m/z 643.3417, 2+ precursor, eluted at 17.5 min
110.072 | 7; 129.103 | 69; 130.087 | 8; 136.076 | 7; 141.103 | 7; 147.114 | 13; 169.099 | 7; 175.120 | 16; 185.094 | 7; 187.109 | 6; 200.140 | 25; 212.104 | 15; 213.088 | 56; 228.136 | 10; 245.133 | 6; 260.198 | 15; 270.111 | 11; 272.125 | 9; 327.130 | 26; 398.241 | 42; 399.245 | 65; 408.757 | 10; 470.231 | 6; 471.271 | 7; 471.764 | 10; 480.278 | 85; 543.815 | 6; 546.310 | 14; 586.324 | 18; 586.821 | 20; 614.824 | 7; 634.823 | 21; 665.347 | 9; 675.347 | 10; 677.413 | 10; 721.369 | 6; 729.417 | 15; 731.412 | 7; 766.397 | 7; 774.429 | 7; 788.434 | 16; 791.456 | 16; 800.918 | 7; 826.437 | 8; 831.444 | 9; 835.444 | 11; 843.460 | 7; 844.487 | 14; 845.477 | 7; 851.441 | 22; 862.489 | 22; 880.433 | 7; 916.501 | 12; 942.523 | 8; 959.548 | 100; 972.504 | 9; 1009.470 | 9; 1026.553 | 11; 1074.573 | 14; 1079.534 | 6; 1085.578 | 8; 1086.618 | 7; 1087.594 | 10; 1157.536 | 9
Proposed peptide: GGPDPANNFRLK [0.99]
Calculated mass: 1284.6575 Da
Bonds covered: 9 of 11
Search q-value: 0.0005
Protein's organism: Acididesulfobacillus acetoxydans
Precursor neutral mass: 1284.669 Da
Order taken from the database: N8-R10
Peak annotations:
mz,ion
129.103,y1-18
130.087,y1-17
147.114,y1
212.104,b3
260.198,y2
270.111,internal GPD
327.130,b4
471.764,y8-17^2
480.278,y8^2
586.324,y10^2
586.821,y10^2 13C
614.824,y11^2
634.823,precursor-17^2
677.413,y5
774.429,y6-17
791.456,y6
862.489,y7
942.523,y8-17
959.548,y8
1074.573,y9

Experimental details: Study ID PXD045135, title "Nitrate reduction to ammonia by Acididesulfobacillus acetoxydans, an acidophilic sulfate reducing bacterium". The sample comes from Acididesulfobacillus acetoxydans. Sample conditions: strain: DSM 29876; material: cells; medium: anoxic basal medium with glycerol and yeast extract; time: mid-exponential phase; treatment: sulfate as electron acceptor (20 mM sulfate). The protease used was trypsin. Tandem mass spectra were obtained on Orbitrap Exploris 480 by means of HCD fragmentation.